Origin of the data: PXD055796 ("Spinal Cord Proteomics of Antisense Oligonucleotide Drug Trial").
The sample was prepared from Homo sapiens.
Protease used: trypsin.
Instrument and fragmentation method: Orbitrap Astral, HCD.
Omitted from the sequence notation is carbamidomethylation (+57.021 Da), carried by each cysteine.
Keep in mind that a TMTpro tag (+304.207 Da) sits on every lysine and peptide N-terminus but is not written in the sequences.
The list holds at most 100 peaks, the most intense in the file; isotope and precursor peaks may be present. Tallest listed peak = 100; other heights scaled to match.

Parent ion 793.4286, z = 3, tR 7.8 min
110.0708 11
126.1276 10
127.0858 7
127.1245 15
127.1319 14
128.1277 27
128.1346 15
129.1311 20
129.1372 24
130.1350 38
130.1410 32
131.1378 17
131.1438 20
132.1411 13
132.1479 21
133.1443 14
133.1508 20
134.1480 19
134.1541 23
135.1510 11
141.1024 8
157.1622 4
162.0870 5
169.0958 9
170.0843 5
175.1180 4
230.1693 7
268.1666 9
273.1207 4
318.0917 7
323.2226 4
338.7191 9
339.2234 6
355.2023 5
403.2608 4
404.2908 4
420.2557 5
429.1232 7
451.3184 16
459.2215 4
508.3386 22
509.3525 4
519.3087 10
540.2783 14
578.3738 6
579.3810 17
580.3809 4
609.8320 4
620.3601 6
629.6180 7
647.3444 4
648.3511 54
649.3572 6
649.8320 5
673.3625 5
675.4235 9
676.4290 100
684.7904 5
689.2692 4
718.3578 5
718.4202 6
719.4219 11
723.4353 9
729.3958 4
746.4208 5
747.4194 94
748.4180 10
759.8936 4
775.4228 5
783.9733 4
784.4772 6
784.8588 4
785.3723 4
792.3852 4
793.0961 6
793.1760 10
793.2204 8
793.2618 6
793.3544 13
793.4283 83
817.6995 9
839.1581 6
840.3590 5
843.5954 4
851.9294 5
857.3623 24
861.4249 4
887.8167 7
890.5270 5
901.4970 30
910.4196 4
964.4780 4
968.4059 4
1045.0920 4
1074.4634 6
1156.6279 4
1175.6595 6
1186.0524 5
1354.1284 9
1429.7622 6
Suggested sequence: VDEVPGLSGQSDDVPAGK (confidence 99%)
Calculated monoisotopic mass: 2377.2622 Da
Precursor mass error: +0.7 ppm
Intensity explained: 72%
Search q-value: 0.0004
Measured neutral mass: 2377.264 Da
Order taken from the database: V1-D2, P5-G6, L7-D12, D13-V14
Peak identities: tag reporter 126.1276; tag reporter 127.1245; tag reporter 127.1319; tag reporter 128.1277; tag reporter 128.1346; tag reporter 129.1311; tag reporter 129.1372; tag reporter 130.1350; tag reporter 130.1410; tag reporter 131.1378; tag reporter 131.1438; tag reporter 132.1411; tag reporter 132.1479; tag reporter 133.1443; tag reporter 133.1508; tag reporter 134.1480; tag reporter 134.1541; tag reporter 135.1510; int(PA-CO) 141.1024; int(PA) 169.0958; int(PGL) 268.1666; int(SGQ) 273.1207; int(SDD) 318.0917; y4²⁺ 338.7191; y4²⁺ M+1 339.2234; y1 451.3184; y2 508.3386; b2 519.3087; int(PGLSGQ) 540.2783; y3 579.3810; y3 M+1 580.3809; a3 620.3601; b3 648.3511; b3 M+1 649.3572; y4 676.4290; a4 719.4219; b4 747.4194; b4 M+1 748.4180; prec³⁺ 793.4283; y6 890.5270; b6 901.4970